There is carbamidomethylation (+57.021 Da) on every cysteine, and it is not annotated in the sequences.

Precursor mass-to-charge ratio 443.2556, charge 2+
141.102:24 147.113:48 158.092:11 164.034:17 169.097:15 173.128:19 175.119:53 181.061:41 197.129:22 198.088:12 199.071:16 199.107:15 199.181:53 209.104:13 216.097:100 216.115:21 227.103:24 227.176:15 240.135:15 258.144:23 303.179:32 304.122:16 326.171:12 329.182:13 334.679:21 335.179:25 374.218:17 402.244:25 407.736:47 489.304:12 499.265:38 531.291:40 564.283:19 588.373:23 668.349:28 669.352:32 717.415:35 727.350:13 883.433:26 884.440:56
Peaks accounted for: y1 +K at 147.113; y4 +TIQ at 489.304; y5 +V at 588.373; y6 +E at 717.415; y7++ +P at 407.736; b2 +AP at 169.097; y2-NH3 at 258.144; a2 at 141.102; internal PEV at 326.171
Ranking:
1) APEVTIQK (99%)
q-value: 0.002 | Protein match: AHNAK nucleoprotein (AHNAK, A0A3Q1NE82) | Protein positions: 492-499 | Taxon: Bos taurus | Precursor neutral mass: 884.497 Da | Stretches of unproven order: T5-Q7

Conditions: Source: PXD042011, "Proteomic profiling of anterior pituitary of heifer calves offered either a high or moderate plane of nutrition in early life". The sample was prepared from Bos taurus. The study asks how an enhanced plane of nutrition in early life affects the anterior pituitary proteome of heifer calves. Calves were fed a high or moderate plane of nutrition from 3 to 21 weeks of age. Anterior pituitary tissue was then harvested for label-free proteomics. Conditions of this sample: material: anterior pituitary; treatment: high plane of nutrition; time: 21 weeks of age. Digestion of the proteins employed trypsin. MS2 spectra: HCD, acquired on Q Exactive HF.